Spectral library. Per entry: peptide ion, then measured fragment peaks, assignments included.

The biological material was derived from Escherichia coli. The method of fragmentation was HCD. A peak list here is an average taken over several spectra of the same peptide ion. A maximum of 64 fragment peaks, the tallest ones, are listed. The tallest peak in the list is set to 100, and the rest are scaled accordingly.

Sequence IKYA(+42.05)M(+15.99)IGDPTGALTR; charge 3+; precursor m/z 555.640
-----
115.087 / 4
116.071 / 5
120.081 / 8
129.102 / 100
130.086 / 10
136.076 / 16 = imm. Y
143.118 / 6 = int IG-CO
147.113 / 13
159.091 / 9
170.060 / 5
171.113 / 15 = int IG
175.119 / 23 = y1+
199.107 / 8 = int PT
202.082 / 5
207.113 / 4
215.139 / 5 = int LT
235.106 / 5
242.186 / 9 = b2+
259.139 / 6 = y2-NH3+
260.196 / 5
276.166 / 10 = y2+
322.710 / 25
358.208 / 36 = y7++
369.176 / 4
389.250 / 19 = y3+
403.234 / 7
416.262 / 7
422.731 / 20
440.211 / 12
460.289 / 17 = y4+
471.258 / 5
488.248 / 7
499.279 / 5
505.767 / 7
514.287 / 6
517.309 / 97 = y5+
520.292 / 5
525.335 / 5
546.344 / 6
546.836 / 8
559.328 / 5
568.807 / 5
577.812 / 6
600.347 / 4 = y6-H2O+
602.362 / 8
603.277 / 23
616.346 / 5
618.357 / 52 = y6+
628.342 / 9
650.339 / 16
659.343 / 36
697.399 / 12 = y7-H2O+
699.384 / 4
709.388 / 4
714.378 / 6
715.409 / 71 = y7+
723.391 / 35
731.370 / 19
799.423 / 4
830.433 / 10 = y8+
844.455 / 32
887.458 / 7 = y9+
1000.539 / 4 = y10+
1066.551 / 7
-----
How sure: almost certain, 99%

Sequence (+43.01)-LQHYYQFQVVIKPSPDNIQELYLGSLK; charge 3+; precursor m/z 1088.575
-----
228.137 / 11 = int QV
242.188 / 28 = y2-H2O+
243.135 / 9 = int EL
258.111 / 7 = int QE
276.138 / 11 = int QF
285.160 / 8 = b2+
292.133 / 9 = int YQ
302.776 / 7
326.172 / 10
327.209 / 9 = int QVV
354.661 / 7
379.210 / 10
380.208 / 7
394.223 / 8 = a3+
404.254 / 24 = y4+
422.218 / 39 = b3+
512.239 / 13 = b7++
517.338 / 17 = y5+
585.282 / 31 = b4+
680.401 / 19 = y6+
706.368 / 9
722.348 / 13
741.355 / 12
748.348 / 19 = b5+
777.406 / 9
793.484 / 14 = y7+
829.387 / 8
864.446 / 8
865.448 / 12
876.409 / 43 = b6+
901.998 / 8
922.506 / 9
979.480 / 10
980.484 / 10
1023.482 / 22 = b7+
1024.463 / 16
1051.582 / 10
1151.539 / 28 = b8+
1157.556 / 9
1189.613 / 41
1190.621 / 57
1191.641 / 33
1250.609 / 25 = b9+
1259.667 / 15
1259.973 / 11
1277.719 / 15 = y11+
1306.654 / 11
1350.685 / 16
1462.750 / 26 = b11+
1463.772 / 15 = b11+ M+1
1489.789 / 19 = y13+
1577.853 / 10
1673.888 / 100 = y15+
1801.961 / 12 = y16+
1802.939 / 9 = y16+ M+1
1841.324 / 9
1916.043 / 11
-----
How sure: almost certain, 99%